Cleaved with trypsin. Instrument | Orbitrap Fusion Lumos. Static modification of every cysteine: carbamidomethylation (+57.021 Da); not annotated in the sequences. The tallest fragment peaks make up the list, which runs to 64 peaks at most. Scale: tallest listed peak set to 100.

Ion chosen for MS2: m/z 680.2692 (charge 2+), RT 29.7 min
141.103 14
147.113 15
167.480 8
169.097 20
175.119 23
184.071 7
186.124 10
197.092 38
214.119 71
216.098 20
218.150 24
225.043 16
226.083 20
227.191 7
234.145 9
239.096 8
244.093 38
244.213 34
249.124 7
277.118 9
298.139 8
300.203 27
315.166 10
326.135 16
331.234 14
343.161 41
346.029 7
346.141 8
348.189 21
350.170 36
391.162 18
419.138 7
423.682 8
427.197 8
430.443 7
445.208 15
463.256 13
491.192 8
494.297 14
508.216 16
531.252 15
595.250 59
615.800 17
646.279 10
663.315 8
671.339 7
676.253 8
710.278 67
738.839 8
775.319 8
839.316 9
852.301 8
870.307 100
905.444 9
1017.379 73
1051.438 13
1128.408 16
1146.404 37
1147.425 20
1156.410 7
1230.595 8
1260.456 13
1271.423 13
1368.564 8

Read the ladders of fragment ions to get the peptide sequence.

The precursor has m/z 680.2692 and charge 2+, which gives a neutral mass of 1358.524 Da.

y series from the C-terminal end, starting value H2O + H+ (19.018):
y1 147.113: +128.095 = K
y2 234.145: +87.032 = S
y3 348.189: +114.044 = N
y4 508.216: +160.027 = C(+57.02)
y5 595.250: +87.034 = S
y6 710.278: +115.028 = D
y7 870.307: +160.029 = C(+57.02)
y8 1017.379: +147.072 = F
y10 1260.456: +243.077 = a gap (could be D + Q, or E + N, in either order)
MH+ minus the last y ion: 99.08 = V

b ladder from the N-terminus, baseline proton = 1.007:
b2 214.119: +213.112 = a gap (could be G + R, or N + V, in either order)
b3 343.161: +129.042 = E

Between the cleavages of b 214.119 and y 1260.456, by the precursor mass: 114.04 = N

Match = VNEFCDSCNSK, mass (calc.) = 1358.523 Da.

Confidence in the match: secure
Peak assignments: y(7)+ at 870.307; y(8)+ at 1017.379; b(2)+ at 214.119; y(6)+ at 710.278; y(5)+ at 595.250; b(3)+ at 343.161; b(2)-NH3+ at 197.092; int NE at 244.093; y(3)+ at 348.189; int NE-H2O at 226.083; int NE-CO at 216.098; int NEF at 391.162; b(3)-NH3+ at 326.135; y(4)+ at 508.216; y(9)-H2O+ at 1128.408; y(1)+ at 147.113; y(10)+ at 1260.456; a(3)+ at 315.166; a(2)+ at 186.124; y(2)+ at 234.145; int EF at 277.118; y(4)-NH3+ at 491.192; y(7)-H2O+ at 852.301; int EF-CO at 249.124